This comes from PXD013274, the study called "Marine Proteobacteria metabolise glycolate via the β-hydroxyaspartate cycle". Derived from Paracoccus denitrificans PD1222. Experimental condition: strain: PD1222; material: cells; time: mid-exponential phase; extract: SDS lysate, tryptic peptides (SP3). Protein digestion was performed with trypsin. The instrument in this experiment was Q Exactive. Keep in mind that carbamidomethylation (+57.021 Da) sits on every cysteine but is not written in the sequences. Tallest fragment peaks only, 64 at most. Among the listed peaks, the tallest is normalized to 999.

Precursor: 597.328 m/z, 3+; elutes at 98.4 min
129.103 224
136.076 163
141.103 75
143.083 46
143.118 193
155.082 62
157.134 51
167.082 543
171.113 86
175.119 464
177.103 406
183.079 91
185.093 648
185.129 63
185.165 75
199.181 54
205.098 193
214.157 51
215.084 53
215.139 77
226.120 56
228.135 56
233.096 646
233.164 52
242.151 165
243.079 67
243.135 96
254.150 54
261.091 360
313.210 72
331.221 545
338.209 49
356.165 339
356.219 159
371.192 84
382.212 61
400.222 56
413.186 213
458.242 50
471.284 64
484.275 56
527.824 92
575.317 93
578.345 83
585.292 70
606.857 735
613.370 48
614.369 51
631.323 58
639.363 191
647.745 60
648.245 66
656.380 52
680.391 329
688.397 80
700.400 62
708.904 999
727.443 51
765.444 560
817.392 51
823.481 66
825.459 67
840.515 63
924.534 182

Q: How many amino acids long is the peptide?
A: The peptide is 16 residues long.

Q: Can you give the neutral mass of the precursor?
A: Computed: 1788.962 Da. Method: (m/z − 1.00728) × 3.

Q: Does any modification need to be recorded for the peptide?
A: The answer is no.

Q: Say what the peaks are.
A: 708.904: y13^2, 606.857: y11^2, 233.096: a2, 765.444: y14^2, 331.221: y2, 175.119: y1, 177.103: int. GF-CO, 261.091: b2, 356.165: b3-H2O, 680.391: y12^2, 413.186: b4-H2O, 205.098: int. GF, 143.118: int. LG-CO, 639.363: y5-NH3, 924.534: y8-NH3, 527.824: y9^2, 171.113: int. LG, 578.345: y10^2, 215.139: int. TL, 313.210: y2-H2O, 243.079: b2-H2O, 823.481: y7-NH3, 471.284: y8^2, 185.129: int. LA, 656.380: y5, 157.134: int. LA-CO

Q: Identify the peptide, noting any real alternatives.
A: EMLGFGTLTLAPIDRR 99%